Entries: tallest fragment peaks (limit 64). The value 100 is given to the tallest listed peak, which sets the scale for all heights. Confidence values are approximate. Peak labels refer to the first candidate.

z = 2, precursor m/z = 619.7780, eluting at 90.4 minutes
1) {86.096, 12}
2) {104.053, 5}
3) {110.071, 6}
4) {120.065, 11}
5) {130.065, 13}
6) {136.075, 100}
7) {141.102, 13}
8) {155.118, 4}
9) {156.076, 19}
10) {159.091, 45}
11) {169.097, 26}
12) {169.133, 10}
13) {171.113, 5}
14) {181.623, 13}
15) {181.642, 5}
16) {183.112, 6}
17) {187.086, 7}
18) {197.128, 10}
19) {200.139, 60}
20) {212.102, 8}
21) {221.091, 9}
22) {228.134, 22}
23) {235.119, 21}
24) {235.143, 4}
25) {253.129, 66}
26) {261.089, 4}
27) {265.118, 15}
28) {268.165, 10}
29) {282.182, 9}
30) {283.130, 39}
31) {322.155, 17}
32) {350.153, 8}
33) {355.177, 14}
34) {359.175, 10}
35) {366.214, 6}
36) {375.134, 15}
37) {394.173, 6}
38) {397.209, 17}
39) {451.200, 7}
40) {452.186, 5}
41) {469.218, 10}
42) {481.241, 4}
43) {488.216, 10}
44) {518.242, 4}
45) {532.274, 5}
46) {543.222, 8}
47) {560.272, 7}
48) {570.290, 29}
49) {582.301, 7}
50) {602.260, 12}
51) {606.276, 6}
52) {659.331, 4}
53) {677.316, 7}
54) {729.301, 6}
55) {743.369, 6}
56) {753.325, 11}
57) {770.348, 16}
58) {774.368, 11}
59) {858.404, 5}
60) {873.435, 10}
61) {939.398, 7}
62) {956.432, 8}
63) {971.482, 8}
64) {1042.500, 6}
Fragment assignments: 86.096 Imm-L/I; 104.053 Imm-M; 120.065 y1; 136.075 Imm-Y; 141.102 internal PA-CO; 159.091 Imm-W; 169.097 internal PA; 200.139 a2; 212.102 internal NP; 228.134 b2; 261.089 internal ME; 265.118 y2-H2O; 283.130 y2; 322.155 internal WY-CO; 350.153 internal WY; 355.177 internal PAW; 359.175 b3; 375.134 internal MEN; 451.200 y3-H2O; 469.218 internal NPAW; 488.216 b4; 518.242 internal PAWY; 602.260 b5; 753.325 b7-NH3; 770.348 b7; 939.398 b8-NH3; 956.432 b8
Leading candidate: NIMENPAWYT - 0.99
PTMs: none
Chemical formula: C56H79N13O17S
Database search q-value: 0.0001
Specificity: one end was not made by the enzyme
Order taken from the database: N1-I2, P6-A7

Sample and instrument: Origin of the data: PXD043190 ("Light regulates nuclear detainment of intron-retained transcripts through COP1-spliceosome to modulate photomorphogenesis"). In terms of species, the sample is from Arabidopsis thaliana. Sample conditions: genotype: DCS1 overexpression (YFP tag); treatment: immunoprecipitation bait DCS1 (YFP tag). The proteins had been digested by trypsin. Fragmentation by HCD; spectra measured on Orbitrap Fusion.